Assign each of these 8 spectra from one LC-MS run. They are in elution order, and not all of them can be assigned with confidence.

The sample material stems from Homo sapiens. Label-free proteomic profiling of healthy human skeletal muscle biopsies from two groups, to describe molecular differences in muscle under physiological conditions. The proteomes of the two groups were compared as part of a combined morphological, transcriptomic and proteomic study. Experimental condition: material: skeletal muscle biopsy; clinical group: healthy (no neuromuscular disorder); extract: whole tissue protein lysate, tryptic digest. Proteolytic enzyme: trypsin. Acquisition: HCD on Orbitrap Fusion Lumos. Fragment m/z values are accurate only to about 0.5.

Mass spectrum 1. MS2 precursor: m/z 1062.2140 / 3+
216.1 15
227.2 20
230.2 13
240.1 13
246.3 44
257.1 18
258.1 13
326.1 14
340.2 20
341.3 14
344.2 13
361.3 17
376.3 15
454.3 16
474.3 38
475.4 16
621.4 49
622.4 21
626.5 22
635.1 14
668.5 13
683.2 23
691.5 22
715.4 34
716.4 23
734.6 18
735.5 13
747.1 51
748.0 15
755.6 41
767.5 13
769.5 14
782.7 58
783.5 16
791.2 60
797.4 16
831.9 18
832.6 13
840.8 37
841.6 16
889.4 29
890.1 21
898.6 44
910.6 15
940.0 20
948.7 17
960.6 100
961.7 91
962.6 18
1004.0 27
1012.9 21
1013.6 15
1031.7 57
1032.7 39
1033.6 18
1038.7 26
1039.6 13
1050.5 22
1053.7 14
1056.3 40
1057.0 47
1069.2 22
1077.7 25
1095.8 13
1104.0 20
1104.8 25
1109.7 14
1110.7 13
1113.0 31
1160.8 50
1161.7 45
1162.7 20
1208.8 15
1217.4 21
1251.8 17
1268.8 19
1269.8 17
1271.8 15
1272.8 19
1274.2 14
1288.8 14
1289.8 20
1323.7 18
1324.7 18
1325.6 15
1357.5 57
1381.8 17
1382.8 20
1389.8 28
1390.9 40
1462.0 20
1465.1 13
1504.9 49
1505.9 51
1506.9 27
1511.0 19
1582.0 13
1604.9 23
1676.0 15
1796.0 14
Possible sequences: {"QGASKPSRPTEEIQ[Deamidated]AVDTQEAPEIFLDVK": 0.70, "QGASKPSRPTEEIQAVDTQ[Deamidated]EAPEIFLDVK": 0.05}
The doubt is over which residue is modified.
Fragment assignments under the best match:
246.3  y2
257.1  b3
326.1  b4-H2O
344.2  b4
361.3  y3
454.3  b5-H2O
474.3  y4
475.4  y4 M+1
621.4  y5
622.4  y5 M+1
635.1  b12++
691.5  b13++
734.6  y6
747.1  b14-H2O++
840.8  b16++
898.6  b17++
960.6  y8
1031.7  y9
1032.7  y9 M+1
1056.3  parent-H2O+++
1077.7  b20++
1113.0  b21++
1160.8  y10
1268.8  b12
1269.8  b12 M+1
1288.8  y11
1357.5  y24++
1381.8  b13
1389.8  y12
1465.1  y26++
1504.9  y13
1505.9  y13 M+1
1511.0  b28-H2O++ or b14
1582.0  b15
1796.0  b17

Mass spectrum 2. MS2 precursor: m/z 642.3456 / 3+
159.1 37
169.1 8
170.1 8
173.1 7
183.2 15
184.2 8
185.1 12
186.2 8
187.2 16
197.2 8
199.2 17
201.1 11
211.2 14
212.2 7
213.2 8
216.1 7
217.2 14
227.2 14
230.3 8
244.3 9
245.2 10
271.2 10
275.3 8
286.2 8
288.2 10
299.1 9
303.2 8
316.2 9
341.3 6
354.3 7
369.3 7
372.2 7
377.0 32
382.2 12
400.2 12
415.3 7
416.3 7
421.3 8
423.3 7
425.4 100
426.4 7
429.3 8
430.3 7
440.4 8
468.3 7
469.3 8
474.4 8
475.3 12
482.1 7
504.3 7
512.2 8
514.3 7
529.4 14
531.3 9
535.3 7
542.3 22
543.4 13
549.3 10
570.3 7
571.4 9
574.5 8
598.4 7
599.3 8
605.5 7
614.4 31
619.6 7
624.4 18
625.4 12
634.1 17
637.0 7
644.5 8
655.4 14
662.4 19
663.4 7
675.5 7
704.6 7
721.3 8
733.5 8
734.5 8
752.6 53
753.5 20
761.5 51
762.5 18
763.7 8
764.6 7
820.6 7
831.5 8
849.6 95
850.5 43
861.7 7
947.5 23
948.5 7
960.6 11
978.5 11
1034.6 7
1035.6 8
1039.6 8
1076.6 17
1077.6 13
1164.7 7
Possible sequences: {"KDSAFLVWEPPIID[Dehydrated]GGAK": 0.80}
Fragment assignments:
159.1  immonium W
216.1  a2
227.2  b2-NH3
244.3  b2
275.3  y3
303.2  a3
377.0  y8++
425.4  y9++
429.3  y5
474.4  b8++
531.3  b5-H2O
542.3  y6
549.3  b5
644.5  b6-H2O
655.4  y7
662.4  b6
663.4  b6 M+1
733.5  a7
752.6  y8
753.5  y8 M+1
761.5  b7
849.6  y9
850.5  y9 M+1
947.5  b8
948.5  b8 M+1
960.6  y10-H2O
978.5  y10
1076.6  b9
1077.6  b9 M+1
1164.7  y11

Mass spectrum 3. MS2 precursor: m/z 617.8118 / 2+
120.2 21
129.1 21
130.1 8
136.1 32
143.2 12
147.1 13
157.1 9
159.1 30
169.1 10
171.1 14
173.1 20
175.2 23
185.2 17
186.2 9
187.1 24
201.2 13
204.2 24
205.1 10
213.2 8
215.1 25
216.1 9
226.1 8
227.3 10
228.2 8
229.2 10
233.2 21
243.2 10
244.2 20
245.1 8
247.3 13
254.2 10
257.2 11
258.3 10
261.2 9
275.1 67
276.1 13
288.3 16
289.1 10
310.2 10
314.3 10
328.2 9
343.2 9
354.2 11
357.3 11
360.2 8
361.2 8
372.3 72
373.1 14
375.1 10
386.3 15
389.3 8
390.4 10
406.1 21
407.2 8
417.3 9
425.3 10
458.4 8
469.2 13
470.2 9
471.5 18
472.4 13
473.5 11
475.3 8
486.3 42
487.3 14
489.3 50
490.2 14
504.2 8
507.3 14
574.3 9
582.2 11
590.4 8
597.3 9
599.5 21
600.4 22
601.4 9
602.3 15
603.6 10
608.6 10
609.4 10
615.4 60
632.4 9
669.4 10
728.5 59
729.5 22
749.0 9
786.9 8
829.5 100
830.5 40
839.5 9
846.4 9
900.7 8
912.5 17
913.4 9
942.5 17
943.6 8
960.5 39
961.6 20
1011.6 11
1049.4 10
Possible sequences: {"[Formyl]-FVMTIENPAGK": 0.85}
Fragment assignments:
120.2  immonium F
129.1  y1-H2O
147.1  y1
187.1  y2-NH3
204.2  y2
247.3  a2
257.2  b2-H2O or y3-H2O
275.1  b2 or y3
372.3  y4
373.1  y4 M+1
406.1  b3
486.3  y5
487.3  y5 M+1
489.3  b4-H2O
490.2  b4-H2O M+1
507.3  b4
602.3  b5-H2O
615.4  y6
728.5  y7
729.5  y7 M+1
829.5  y8
830.5  y8 M+1
846.4  b7-NH3
942.5  b8-H2O or y9-H2O
960.5  y9
961.6  y9 M+1

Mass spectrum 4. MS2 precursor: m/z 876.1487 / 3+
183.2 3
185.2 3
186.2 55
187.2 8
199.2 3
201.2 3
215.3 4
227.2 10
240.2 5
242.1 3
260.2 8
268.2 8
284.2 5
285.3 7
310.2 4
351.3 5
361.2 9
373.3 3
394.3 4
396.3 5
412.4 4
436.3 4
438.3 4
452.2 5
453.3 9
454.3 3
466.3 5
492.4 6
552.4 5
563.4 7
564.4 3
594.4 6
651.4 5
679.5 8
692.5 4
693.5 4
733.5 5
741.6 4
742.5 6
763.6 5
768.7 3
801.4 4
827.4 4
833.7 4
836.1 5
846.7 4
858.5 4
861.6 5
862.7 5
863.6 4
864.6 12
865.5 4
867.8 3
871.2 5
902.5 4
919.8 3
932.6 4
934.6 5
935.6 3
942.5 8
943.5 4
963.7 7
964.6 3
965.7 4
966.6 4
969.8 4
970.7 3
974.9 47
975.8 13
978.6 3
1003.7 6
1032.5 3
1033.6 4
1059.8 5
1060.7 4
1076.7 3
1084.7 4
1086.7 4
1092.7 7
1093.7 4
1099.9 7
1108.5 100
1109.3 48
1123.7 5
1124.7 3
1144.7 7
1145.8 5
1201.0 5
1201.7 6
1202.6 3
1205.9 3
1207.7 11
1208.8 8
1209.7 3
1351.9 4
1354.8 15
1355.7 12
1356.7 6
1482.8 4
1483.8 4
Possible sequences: {"[Formyl]-VVGKPGIPTGPIKFDEVTAEAMTLK": 0.75}
Fragment assignments:
199.2  a2
227.2  b2
260.2  y2
284.2  b3
361.2  y3
412.4  b4
563.4  y5
564.4  y5 M+1
679.5  b7
692.5  y6
763.6  y7
864.6  y8
865.5  y8 M+1
932.6  b18++
934.6  b10
935.6  b10 M+1
963.7  y9
964.6  y9 M+1
974.9  y18++
1092.7  y10
1093.7  y10 M+1
1108.5  y21++
1144.7  b12
1145.8  b12 M+1
1207.7  y11
1208.8  y11 M+1
1354.8  y12
1355.7  y12 M+1
1482.8  y13
1483.8  y13 M+1

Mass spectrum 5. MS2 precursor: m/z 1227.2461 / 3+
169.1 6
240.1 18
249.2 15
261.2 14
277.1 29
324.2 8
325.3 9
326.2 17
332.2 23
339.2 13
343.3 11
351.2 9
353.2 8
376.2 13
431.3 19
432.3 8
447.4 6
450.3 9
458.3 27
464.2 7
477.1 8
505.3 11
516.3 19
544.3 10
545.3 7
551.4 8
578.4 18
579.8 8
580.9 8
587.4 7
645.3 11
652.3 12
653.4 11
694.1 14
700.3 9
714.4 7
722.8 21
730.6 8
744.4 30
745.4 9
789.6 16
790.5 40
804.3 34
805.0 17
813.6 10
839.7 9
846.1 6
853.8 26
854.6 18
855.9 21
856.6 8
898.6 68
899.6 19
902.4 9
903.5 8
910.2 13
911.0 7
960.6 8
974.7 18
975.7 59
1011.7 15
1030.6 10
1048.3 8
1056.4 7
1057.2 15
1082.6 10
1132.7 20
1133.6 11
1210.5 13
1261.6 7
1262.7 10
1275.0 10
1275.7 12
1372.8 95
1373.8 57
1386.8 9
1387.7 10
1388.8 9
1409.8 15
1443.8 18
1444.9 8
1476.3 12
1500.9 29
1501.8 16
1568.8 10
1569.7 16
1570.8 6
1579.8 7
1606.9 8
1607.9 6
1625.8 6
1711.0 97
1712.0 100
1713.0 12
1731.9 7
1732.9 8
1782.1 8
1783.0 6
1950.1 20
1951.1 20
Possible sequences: unidentified

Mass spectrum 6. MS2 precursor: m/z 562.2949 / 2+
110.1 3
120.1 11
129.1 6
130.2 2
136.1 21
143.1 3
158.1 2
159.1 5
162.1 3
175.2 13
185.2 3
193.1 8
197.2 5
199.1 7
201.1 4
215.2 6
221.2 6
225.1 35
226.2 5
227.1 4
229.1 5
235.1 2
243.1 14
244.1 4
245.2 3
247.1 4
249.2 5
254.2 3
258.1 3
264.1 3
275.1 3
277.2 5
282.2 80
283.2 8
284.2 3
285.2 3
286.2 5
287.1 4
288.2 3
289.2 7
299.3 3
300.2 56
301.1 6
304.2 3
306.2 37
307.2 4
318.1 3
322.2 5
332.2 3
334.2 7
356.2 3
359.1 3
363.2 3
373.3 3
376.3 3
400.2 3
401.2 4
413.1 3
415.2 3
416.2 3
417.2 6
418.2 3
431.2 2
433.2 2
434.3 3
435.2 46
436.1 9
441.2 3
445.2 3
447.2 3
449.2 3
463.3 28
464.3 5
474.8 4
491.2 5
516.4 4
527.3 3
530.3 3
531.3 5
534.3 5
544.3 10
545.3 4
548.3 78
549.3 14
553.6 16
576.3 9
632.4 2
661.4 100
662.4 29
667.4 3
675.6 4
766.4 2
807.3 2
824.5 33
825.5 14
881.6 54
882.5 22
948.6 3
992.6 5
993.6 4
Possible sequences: {"[Formyl]-ITGYLLEMR": 0.85}
Fragment assignments:
136.1  immonium Y
158.1  y1-NH3
175.2  y1
215.2  a2
225.1  b2-H2O
243.1  b2
282.2  b3-H2O
289.2  y2-NH3
300.2  b3
306.2  y2
417.2  y3-H2O
435.2  y3
436.1  y3 M+1
445.2  b4-H2O
463.3  b4
464.3  b4 M+1
530.3  y4-H2O
531.3  y4-NH3
548.3  y4
549.3  y4 M+1
553.6  parent-H2O++
576.3  b5
661.4  y5
662.4  y5 M+1
824.5  y6
825.5  y6 M+1
881.6  y7
882.5  y7 M+1

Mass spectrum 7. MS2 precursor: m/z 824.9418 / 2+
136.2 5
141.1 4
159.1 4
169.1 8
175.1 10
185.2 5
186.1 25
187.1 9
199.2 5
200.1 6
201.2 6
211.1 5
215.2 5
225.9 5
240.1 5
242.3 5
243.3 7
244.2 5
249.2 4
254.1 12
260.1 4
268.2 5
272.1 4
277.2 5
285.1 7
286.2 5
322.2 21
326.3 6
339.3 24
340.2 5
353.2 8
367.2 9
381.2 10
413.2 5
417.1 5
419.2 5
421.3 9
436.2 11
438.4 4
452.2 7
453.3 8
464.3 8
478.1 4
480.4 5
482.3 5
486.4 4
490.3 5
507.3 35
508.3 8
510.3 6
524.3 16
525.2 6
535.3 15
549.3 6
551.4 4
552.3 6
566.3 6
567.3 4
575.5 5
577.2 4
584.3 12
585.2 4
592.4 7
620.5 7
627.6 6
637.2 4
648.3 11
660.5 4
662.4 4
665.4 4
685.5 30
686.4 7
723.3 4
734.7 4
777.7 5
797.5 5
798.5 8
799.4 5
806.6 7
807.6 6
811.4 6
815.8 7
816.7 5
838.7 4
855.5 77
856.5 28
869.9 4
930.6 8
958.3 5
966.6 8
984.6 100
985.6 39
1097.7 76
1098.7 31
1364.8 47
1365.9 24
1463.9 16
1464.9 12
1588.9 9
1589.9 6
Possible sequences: {"ANVD[Dehydrated]GLLEGLTYVFR": 0.85}
Fragment assignments:
136.2  immonium Y
169.1  b2-NH3
175.1  y1
186.1  b2
268.2  b3-NH3
285.1  b3
322.2  y2
421.3  y3
524.3  a6
535.3  b6-NH3
552.3  b6
566.3  y4-H2O
584.3  y4
585.2  y4 M+1
648.3  b7-NH3
665.4  b7
685.5  y5
686.4  y5 M+1
798.5  y6
799.4  y6 M+1
855.5  y7
856.5  y7 M+1
966.6  y8-H2O
984.6  y8
985.6  y8 M+1
1097.7  y9
1098.7  y9 M+1
1364.8  y12
1365.9  y12 M+1
1463.9  y13
1464.9  y13 M+1

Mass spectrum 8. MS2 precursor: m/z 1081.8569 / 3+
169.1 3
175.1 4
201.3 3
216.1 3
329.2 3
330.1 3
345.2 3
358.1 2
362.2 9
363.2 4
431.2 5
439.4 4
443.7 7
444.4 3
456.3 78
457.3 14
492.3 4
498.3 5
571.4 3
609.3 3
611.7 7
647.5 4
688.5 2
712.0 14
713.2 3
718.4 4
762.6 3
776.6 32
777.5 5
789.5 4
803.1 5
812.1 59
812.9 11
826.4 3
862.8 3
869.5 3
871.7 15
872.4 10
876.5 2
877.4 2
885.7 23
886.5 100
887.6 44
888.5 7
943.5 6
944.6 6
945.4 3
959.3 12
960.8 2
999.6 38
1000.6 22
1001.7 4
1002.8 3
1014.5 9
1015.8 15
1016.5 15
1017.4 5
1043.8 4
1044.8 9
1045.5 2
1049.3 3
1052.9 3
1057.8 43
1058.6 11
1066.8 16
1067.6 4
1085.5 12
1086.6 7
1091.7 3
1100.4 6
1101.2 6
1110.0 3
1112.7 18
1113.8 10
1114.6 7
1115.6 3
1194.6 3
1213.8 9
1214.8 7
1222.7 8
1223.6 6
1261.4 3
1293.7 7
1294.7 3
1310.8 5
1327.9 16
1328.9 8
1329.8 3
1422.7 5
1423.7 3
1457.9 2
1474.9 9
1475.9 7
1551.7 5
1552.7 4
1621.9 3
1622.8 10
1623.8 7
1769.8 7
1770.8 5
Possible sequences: {"[Formyl]-GYLEDEHAAAHAEEAFFNTILPAFDPALR": 0.55}
Fragment assignments:
175.1  y1
362.2  b3
439.4  y4-NH3
456.3  y4
457.3  y4 M+1
571.4  y5
647.5  b12++
712.0  b13++
718.4  y6
776.6  b14++
789.5  y7
869.5  y8-NH3
872.4  b7
885.7  b16++
886.5  y8
887.6  y8 M+1
943.5  b8
959.3  b17++
999.6  y9
1000.6  y9 M+1
1014.5  b9
1015.8  b18++
1057.8  b19-H2O++
1066.8  b19++
1085.5  b10
1086.6  b10 M+1
1112.7  y10
1113.8  y10 M+1
1194.6  a11
1213.8  y11
1214.8  y11 M+1
1222.7  b11
1223.6  b11 M+1
1293.7  b12
1294.7  b12 M+1
1327.9  y12
1328.9  y12 M+1
1422.7  b13
1423.7  b13 M+1
1457.9  y13-NH3
1474.9  y13
1475.9  y13 M+1
1551.7  b14
1552.7  b14 M+1
1621.9  y14
1622.8  b15
1623.8  b15 M+1
1769.8  b16
1770.8  b16 M+1